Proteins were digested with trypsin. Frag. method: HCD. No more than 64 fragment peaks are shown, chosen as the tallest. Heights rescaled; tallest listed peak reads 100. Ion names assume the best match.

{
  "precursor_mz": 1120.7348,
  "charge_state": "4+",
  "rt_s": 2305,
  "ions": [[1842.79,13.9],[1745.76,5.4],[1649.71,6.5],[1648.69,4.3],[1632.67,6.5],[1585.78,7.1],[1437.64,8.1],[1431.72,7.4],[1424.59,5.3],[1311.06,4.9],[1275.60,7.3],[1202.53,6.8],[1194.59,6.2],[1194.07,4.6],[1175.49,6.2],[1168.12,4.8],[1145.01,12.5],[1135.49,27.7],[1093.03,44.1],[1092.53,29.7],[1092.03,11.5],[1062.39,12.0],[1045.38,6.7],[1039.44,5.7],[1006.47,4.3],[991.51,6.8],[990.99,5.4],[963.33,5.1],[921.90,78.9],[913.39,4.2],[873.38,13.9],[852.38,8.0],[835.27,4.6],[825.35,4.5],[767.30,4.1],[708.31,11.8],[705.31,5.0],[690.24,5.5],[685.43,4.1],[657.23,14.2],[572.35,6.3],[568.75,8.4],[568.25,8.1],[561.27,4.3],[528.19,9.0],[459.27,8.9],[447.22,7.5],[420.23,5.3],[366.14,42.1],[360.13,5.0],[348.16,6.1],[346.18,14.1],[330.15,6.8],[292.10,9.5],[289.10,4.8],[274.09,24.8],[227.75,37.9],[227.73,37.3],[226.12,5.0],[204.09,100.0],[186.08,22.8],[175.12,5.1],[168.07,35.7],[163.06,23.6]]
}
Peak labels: y1 +R at 175.12; y6 at 705.31; y7 +F at 852.38; y10 +PGE at 1135.49; y10^2+ at 568.25; y14 at 1648.69; y15 +P at 1745.76; y15^2+ at 873.38; y16 +P at 1842.79; y16^2+ at 921.90; y20^2+ at 1145.01; b2 +QC[Carbamidomethyl] at 289.10; b3 +A at 360.13; b7 at 835.27; b8 +Q at 963.33; b9 +V at 1062.39; b10 +L at 1175.49; b15 at 1632.67; y16-NH3^2+ at 913.39; internal PSY-H2O at 330.15; internal PSY at 348.16; internal PPPQ at 420.23; internal PSYV at 447.22; internal PPPQC[Carbamidomethyl]Q at 708.31; y10^2+ iso1 at 568.75; y14 iso1 at 1649.71
Rank 1: QC[Carbamidomethyl]AC[Carbamidomethyl]AEDQVLDADGVTC[Carbamidomethyl]LANPSYVPPPQC[Carbamidomethyl]QPGEFAC[Carbamidomethyl]ANNR - fairly confident
Modifications: carbamidomethylation on C2, carbamidomethylation on C4, carbamidomethylation on C17, carbamidomethylation on C29 and carbamidomethylation on C36
Bond coverage: 15 of 39
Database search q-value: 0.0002
Observed mass: 4478.910 Da
Order not fixed by the main ion series: Q1-C2, C4-D7, D11-V15, T16-N20, P21-V24, P27-Q30, P31-E33, A35-N39